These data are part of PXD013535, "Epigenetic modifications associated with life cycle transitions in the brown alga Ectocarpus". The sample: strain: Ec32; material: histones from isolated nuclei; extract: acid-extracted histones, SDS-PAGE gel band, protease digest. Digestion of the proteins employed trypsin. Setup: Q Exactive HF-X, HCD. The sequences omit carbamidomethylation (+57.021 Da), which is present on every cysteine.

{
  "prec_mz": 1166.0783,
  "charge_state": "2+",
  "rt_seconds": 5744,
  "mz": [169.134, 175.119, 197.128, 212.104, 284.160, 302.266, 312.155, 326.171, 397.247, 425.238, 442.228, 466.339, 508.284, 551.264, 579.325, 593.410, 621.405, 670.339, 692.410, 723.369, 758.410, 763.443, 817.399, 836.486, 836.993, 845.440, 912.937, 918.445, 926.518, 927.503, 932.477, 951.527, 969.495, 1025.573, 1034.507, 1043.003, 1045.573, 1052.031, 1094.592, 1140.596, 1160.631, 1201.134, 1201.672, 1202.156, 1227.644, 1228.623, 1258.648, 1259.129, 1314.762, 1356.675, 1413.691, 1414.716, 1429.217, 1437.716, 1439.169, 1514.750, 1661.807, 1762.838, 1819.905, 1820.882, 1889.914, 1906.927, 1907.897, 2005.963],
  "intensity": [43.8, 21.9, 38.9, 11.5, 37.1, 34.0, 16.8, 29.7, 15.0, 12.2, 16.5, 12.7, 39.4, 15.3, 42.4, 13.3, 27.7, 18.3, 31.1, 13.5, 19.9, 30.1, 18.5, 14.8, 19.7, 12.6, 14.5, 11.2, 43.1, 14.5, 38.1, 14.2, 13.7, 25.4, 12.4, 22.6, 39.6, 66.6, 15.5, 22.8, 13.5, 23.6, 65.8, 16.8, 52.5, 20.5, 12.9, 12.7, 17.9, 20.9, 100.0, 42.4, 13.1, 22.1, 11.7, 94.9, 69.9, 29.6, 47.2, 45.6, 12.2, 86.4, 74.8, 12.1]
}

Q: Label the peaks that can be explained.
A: 175.119: y1 | 508.284: y4 | 579.325: y5 | 692.410: y6 | 763.443: y7 | 926.518: y8 | 1025.573: y9 | 1140.596: y10 | 1227.644: y11 | 1356.675: y12 | 1413.691: y13 | 1514.750: y14 | 1661.807: y15 | 1762.838: y16 | 1819.905: y17 | 1906.927: y18 | 2005.963: y19 | 1052.031: y20++ | 326.171: b3 | 425.238: b4 | 670.339: b7 | 817.399: b8 | 918.445: b9 | 1889.914: y18-NH3 | 1043.003: y20-H2O++ | 169.134: int(PV-CO) | 197.128: int(PV) | 284.160: int(PVS) | 312.155: int(DPV) | 442.228: int(PVSGT)

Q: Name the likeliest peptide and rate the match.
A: LDPVSGTFTGESDVYALAGYLR (near certain)

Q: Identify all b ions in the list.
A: b3, b4, b7, b8 and b9.